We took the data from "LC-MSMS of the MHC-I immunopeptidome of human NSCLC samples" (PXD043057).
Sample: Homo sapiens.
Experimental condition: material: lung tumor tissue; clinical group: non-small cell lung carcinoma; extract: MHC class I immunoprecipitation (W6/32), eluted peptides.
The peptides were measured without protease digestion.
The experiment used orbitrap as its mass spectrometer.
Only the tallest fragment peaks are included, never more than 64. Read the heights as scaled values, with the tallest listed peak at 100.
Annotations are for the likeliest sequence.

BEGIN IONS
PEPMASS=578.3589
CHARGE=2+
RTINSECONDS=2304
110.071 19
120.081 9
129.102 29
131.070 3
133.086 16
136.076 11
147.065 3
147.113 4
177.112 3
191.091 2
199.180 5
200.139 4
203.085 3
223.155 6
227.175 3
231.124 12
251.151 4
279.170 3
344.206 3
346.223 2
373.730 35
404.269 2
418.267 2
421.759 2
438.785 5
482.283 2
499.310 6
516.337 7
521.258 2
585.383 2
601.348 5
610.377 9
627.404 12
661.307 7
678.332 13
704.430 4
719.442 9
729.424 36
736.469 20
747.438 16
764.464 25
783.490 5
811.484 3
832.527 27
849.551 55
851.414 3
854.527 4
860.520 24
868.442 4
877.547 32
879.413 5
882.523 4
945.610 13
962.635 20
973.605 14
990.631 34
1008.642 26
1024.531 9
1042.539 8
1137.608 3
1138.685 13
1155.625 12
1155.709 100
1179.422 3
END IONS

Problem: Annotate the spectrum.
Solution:
110.071	H immonium
120.081	F immonium
279.170	y2
373.730	b6-18^2
482.283	b4-17
499.310	b4
610.377	b5-17
627.404	b5
736.469	a6
747.438	b6-17
764.464	b6
849.551	a7
860.520	b7-17
877.547	b7
962.635	a8
973.605	b8-17
990.631	b8
1155.709	precursor

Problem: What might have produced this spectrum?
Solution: RRSVKHILF (confidence 99%)

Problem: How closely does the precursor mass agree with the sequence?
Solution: Referenced to the computed m/z of 578.3591, the error is -0.3 ppm.